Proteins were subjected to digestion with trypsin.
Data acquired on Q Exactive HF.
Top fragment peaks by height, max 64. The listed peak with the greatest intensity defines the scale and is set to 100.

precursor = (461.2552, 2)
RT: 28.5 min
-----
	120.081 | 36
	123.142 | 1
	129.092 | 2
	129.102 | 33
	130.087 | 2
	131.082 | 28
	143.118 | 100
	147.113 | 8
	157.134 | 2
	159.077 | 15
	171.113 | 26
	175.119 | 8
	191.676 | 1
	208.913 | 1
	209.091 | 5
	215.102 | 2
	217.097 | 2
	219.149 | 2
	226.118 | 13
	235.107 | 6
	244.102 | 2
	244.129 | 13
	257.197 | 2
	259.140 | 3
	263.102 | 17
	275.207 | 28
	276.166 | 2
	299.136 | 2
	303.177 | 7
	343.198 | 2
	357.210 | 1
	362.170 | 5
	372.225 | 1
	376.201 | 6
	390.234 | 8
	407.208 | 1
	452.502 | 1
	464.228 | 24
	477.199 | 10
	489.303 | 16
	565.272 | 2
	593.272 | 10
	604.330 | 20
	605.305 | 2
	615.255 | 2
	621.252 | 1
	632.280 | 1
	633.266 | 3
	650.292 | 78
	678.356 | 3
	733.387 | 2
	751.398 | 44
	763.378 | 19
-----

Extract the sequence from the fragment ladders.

The 2+ precursor ion, m/z 461.2552, has neutral mass 920.496 Da.

y ladder, read from the C-terminal end, beginning with water plus a proton (19.018):
y1 147.113: +128.095 = K
y2 275.207: +128.094 = K
y3 390.234: +115.027 = D
y4 489.303: +99.069 = V
y5 604.330: +115.027 = D
y6 751.398: +147.068 = F
From the final y ion to the full peptide (MH+): 170.11 = a gap consistent with A + V, or G + L/I

Sequence with mass gaps: [170.11 Da]FDVDKK.

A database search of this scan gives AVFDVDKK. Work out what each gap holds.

AV accounts for the 170.11 gap (calc. 170.106).
Total: 920.497 Da calculated, 920.496 Da from the precursor.

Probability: 99%
Fragment annotation:
Imm-F: 120.081
y1-H2O: 129.102
y1-NH3: 130.087
a2: 143.118
y1: 147.113
b2: 171.113
internal DV: 215.102
internal FD-CO: 235.107
internal DK: 244.129
y2-H2O: 257.197
internal FD: 263.102
y2: 275.207
internal VDK: 343.198
internal VFD: 362.170
y3-H2O: 372.225
y6++: 376.201
y3: 390.234
internal FDVD: 477.199
y4: 489.303
y5: 604.330
y6-H2O: 733.387
y6: 751.398
Looks chimeric with: SAIGEGMTR [z=2] - b2 159.077, y1 175.119, y2 276.166, y3 407.208, y4 464.228, y5 593.272, y6 650.292, y7 763.378